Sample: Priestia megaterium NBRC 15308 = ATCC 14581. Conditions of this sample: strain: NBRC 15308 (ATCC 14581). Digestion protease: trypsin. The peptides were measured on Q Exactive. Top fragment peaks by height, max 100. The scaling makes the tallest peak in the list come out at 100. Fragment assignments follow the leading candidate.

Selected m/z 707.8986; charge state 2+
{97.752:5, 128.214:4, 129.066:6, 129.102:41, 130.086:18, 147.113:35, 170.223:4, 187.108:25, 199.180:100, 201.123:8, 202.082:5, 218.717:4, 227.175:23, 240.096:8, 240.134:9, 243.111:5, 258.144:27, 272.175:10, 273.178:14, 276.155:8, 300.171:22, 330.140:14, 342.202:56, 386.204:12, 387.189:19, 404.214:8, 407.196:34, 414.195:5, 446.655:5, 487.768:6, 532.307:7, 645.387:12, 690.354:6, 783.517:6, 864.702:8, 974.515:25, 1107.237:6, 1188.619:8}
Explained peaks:
147.11: y1
276.16: y2
404.21: y3
532.31: y4
645.39: y5
974.52: y8
487.77: y8++
1188.62: y10
227.18: b2
342.20: b3
129.10: y1-H2O
130.09: y1-NH3
258.14: y2-H2O
386.20: y3-H2O
387.19: y3-NH3
199.18: a2
187.11: internal-VS
202.08: internal-SN
243.11: internal-NQ
330.14: internal-SNQ
Peptide: LIDVSNQIKQEK
How sure: confident
PTMs: none
Monoisotopic mass: 1413.7827 Da
Error: -0.1 ppm
Cleavages seen: 8 of 11
Taxon: Priestia megaterium
Measured neutral mass: 1413.783 Da
Stretches of unproven order: S5-Q7